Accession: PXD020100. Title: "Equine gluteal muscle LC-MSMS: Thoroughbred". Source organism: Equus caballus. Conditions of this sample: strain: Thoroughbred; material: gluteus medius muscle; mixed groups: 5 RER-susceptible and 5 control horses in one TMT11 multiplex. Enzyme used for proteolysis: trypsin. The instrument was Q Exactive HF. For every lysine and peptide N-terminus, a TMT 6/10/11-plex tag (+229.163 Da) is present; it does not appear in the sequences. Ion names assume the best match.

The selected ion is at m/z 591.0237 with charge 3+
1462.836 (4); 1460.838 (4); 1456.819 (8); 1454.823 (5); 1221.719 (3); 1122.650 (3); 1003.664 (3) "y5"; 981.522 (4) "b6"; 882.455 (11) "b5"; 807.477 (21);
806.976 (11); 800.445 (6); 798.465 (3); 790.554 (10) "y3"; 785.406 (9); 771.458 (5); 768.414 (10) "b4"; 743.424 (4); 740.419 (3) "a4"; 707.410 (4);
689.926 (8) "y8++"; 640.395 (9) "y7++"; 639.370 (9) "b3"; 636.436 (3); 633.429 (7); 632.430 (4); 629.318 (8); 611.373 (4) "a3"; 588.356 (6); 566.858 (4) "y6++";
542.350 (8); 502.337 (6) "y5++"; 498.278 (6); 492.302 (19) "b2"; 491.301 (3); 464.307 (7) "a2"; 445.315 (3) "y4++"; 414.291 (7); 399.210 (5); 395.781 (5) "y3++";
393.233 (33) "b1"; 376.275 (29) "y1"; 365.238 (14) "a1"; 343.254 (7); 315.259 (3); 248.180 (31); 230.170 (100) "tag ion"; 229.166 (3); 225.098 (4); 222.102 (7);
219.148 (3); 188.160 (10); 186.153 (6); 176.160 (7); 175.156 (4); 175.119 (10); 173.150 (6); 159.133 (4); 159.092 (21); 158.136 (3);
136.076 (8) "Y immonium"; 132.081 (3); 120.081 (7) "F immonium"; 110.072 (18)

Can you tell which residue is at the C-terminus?
That is lysine (K).

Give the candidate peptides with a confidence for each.
YVFENVGKK (confidence 0.99)
Likely interfering peptide: LAQSNGWGVMVSHR, charge 3, m/z 590.98; its peaks: 175.119: y1, 399.210: y3, 414.291: b2, 498.278: y4, 542.350: b3, 629.318: y5, 743.424: b5, 785.406: y7, 800.445: b6